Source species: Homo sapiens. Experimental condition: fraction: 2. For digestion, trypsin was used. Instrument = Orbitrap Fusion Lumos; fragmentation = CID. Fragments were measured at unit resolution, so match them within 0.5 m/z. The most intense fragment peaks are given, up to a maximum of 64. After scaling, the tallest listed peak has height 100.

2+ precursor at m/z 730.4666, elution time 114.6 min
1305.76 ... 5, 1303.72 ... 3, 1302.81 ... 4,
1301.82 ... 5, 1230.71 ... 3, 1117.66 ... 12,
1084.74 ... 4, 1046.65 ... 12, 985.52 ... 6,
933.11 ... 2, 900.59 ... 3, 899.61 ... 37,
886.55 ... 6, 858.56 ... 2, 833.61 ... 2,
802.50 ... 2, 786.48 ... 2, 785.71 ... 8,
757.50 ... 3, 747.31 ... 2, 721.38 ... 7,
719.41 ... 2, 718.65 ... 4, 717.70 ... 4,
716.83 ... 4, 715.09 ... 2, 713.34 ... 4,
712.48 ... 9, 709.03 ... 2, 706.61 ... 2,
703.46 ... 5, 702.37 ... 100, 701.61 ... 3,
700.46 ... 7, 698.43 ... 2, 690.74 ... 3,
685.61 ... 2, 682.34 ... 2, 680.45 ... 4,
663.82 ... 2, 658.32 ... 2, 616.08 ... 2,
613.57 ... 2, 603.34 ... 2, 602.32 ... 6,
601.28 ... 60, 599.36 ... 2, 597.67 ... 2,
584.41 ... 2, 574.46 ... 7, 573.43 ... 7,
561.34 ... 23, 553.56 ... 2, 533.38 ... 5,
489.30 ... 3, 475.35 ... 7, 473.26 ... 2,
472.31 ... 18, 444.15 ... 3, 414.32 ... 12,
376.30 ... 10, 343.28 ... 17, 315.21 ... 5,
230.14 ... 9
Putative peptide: (tmt)-LAFPVEVVK(tmt)
How sure: almost certain
Molecular formula: C65[13C]8H120N12[15N]2O16
Theoretical neutral mass: 1458.9216 Da
Explained intensity: 34%
Bonds covered: 8 of 8
Protein: Intraflagellar transport protein 172 homolog (IFT172, Q9UG01)
Position in protein: 847-855
Annotation:
mz,ion
315.21,a1
343.28,b1
376.30,y1
414.32,b2
475.35,y2
533.38,a3
561.34,b3
574.46,y3
658.32,b4
757.50,b5
886.55,b6
899.61,y6
900.59,y6 M+1
985.52,b7
1046.65,y7
1084.74,b8
1117.66,y8